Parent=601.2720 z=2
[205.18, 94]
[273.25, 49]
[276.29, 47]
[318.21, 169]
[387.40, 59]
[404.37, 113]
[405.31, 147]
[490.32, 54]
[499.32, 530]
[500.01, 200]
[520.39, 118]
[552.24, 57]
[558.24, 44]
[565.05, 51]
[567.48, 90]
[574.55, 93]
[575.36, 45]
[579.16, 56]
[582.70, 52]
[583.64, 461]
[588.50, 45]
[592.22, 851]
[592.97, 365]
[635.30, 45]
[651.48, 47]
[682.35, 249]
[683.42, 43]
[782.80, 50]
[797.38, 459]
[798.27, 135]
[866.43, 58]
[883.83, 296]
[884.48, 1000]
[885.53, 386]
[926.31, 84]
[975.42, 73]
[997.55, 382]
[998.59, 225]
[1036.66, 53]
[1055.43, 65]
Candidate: GFLSDDYQQ(deam)K (confidence 0.95); alternatively GFLSDDYQ(deam)QK (confidence 0.05)
Modifications: deamidation on Q9; Monoisotopic mass: 1200.5299 Da; Precursor mass error: -0.4 ppm; Matched intensity: 70%; Cleavages seen: 8 of 9; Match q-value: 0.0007; Species: Butyrivibrio fibrisolvens; Observed mass: 1200.529 Da
Ion assignments, taking the likeliest candidate: b2 = 205.18; y2 = 276.29; b3 = 318.21; y3 = 404.37; b4 = 405.31; y8-H2O(2+) = 490.32; y8(2+) = 499.32; b5 = 520.39; y4 = 567.48; prec-H2O(2+) = 592.22; b6 = 635.30; y5 = 682.35; y5 M+1 = 683.42; y6 = 797.38; y7-H2O = 866.43; y7 = 884.48; y7 M+1 = 885.53; b8 = 926.31; y8 = 997.55; y8 M+1 = 998.59; b9 = 1055.43

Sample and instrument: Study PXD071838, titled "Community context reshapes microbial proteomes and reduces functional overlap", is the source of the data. Digestion was done with trypsin. Fragmentation by CID. Fragment masses are of low resolution, good to about 0.5 m/z.